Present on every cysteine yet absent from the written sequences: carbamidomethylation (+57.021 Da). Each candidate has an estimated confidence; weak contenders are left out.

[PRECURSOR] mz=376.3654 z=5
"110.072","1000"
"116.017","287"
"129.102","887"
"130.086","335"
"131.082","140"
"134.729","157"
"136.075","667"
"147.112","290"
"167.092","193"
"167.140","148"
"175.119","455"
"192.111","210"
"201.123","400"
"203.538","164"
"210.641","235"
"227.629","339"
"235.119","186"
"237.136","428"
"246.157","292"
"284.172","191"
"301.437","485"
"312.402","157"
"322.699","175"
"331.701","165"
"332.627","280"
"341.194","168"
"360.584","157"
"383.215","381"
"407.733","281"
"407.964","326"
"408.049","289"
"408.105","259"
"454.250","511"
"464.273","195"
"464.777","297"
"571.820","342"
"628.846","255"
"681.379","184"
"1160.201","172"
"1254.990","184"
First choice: VHCCPHGTSCDLAHAR
Probability: 0.90
Runners-up: none found
PTMs: only the fixed ones; Theoretical neutral mass: 1876.7879 Da; Error: +1.4 ppm; Backbone bonds with an ion: 6 of 15; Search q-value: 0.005; Protein match: Progranulin (GRN, F7AB03); Protein's organism: Equus caballus; Order not shown by the fragments: V1-H2, C3-D11
Peak annotations:
ion	m/z
immonium H	110.072
y1	175.119
y3²⁺	192.111
y4²⁺	227.629
b2	237.136
y2	246.157
y5²⁺	284.172
y3	383.215
y4	454.250

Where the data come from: The sample under study is from Equus caballus. The sample: material: embryo (conceptus). Cleaved with trypsin. Instrument: Q Exactive HF, HCD.